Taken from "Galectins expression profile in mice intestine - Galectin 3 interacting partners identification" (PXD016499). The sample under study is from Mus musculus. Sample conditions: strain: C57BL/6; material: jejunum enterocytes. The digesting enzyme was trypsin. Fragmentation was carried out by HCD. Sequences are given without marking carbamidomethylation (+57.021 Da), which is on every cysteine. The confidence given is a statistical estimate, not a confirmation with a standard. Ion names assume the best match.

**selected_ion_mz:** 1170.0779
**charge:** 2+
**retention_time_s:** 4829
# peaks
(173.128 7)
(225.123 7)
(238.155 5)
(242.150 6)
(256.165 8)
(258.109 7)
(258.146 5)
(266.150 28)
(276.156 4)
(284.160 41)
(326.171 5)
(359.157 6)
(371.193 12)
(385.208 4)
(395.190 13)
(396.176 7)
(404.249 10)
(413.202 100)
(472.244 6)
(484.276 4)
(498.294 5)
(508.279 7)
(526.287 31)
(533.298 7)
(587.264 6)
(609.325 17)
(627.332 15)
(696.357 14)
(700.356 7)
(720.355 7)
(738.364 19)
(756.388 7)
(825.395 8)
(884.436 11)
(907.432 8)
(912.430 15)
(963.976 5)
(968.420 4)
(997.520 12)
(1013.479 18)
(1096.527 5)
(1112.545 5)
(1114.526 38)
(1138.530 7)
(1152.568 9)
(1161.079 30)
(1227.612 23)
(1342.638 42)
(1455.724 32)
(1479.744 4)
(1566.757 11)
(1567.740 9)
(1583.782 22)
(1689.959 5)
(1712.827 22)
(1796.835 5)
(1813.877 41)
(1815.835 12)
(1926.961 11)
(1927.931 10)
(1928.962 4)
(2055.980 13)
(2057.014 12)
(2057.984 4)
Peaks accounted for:
276.156,y2 +EK
404.249,y3 +K
533.298,y4 +E
696.357,y5 +Y
825.395,y6 +E
912.430,y7 +S
1013.479,y8 +T
1114.526,y9 +T
1227.612,y10 +I
1342.638,y11 +D
1455.724,y12 +L
1583.782,y13 +Q
1712.827,y14 +E
1813.877,y15 +T
907.432,y15++
1926.961,y16 +I
963.976,y16++
2055.980,y17 +E
284.160,b2 +(ac)-IQ
413.202,b3 +E
526.287,b4 +I
627.332,b5 +T
884.436,b7 +EQ
997.520,b8 +L
1112.545,b9 +D
258.146,y2-H2O
1096.527,y9-H2O
1566.757,y13-NH3
1796.835,y15-NH3
266.150,b2-H2O
395.190,b3-H2O
396.176,b3-NH3
508.279,b4-H2O
609.325,b5-H2O
738.364,b6-H2O
256.165,a2
385.208,a3
498.294,a4
1161.079,precursor-H2O++
242.150,internal-QL
258.109,internal-QE
359.157,internal-TEQ
371.193,internal-QEI
472.244,internal-QEIT
Top candidate: (ac)-IQEITEQLDITTSEYEKEK
Confidence: 0.75
Could also be: none found
Precursor neutral mass: 2338.141 Da